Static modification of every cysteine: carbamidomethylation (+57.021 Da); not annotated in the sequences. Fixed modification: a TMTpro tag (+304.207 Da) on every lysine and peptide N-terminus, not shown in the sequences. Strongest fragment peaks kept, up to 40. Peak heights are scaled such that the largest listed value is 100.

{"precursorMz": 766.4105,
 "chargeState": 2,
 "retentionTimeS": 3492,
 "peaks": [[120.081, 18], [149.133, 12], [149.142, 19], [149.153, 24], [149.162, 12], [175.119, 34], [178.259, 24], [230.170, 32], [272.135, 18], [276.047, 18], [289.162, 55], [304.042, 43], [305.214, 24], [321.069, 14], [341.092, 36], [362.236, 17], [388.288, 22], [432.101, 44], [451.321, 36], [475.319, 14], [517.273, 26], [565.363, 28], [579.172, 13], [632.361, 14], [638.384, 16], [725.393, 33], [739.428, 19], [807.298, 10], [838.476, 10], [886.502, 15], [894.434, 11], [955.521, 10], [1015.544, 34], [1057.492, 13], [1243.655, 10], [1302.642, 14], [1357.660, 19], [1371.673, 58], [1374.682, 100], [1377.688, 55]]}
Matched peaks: {"120.081": "immonium F", "175.119": "y1+", "272.135": "y2-NH3+", "289.162": "y2+", "305.214": "intact tag", "362.236": "b1+", "475.319": "b2+", "517.273": "y4+", "638.384": "b3+", "739.428": "b4+", "886.502": "b5+", "894.434": "y7+", "1015.544": "b6+", "1057.492": "y8+", "1243.655": "b8+"}
Match: GLYTFEVENR - very high
Modified residues: only the fixed ones | Mass error: +4.0 ppm | Bonds covered: 8 of 9 | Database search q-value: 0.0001 | Residues the ladder does not order: V7-E8

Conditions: Origin (species): Mus musculus. Conditions of this sample: material: heart. The enzyme used for digestion was trypsin. The mass spectrometer used was Orbitrap Fusion Lumos, with HCD as the fragmentation method.